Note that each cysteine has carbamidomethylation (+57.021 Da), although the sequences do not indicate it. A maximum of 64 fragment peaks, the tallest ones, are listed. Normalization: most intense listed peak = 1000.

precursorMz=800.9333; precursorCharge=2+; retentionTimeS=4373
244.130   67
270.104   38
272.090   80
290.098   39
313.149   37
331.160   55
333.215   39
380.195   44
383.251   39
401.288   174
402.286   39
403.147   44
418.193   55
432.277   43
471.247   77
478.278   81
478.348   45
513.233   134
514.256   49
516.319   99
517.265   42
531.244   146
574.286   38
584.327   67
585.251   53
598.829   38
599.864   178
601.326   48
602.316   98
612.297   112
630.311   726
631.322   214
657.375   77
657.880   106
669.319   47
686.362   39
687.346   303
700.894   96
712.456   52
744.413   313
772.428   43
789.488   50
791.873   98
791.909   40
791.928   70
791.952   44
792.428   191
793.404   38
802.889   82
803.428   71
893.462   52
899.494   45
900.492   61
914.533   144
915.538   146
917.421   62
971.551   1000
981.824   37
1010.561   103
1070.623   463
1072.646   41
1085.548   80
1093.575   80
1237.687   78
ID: ADSDKLGLGLDDIIR
Probability correct: 90%
Modifications: none | Elemental formula: C68H117N19O25 | Mass error: +3.3 ppm | Bond coverage: 4 of 14 | Measured neutral mass: 1599.852 Da | Order taken from the database: A1-L6, L8-D11, I13-R15
Ion assignments: y9 = 971.551, b6 = 630.311, y3 = 401.288, y8 iso1 = 915.538, y8 = 914.533, b6-H2O = 612.297, y4 = 516.319, a6 = 602.316, b11 = 1085.548, prec-H2O(2+) = 791.928, internal-DK = 244.130, internal-SDK = 331.160, b7-H2O = 669.319, internal-SDK-H2O = 313.149

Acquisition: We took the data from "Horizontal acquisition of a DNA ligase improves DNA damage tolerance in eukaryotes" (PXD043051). Sampled organism(s): Adineta vaga. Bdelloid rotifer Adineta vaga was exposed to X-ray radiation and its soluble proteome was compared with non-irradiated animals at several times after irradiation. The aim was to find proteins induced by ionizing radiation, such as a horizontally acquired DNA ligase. Sample details: material: whole animal soluble protein extract. For digestion, trypsin was used. Acquisition instrument: timsTOF Pro.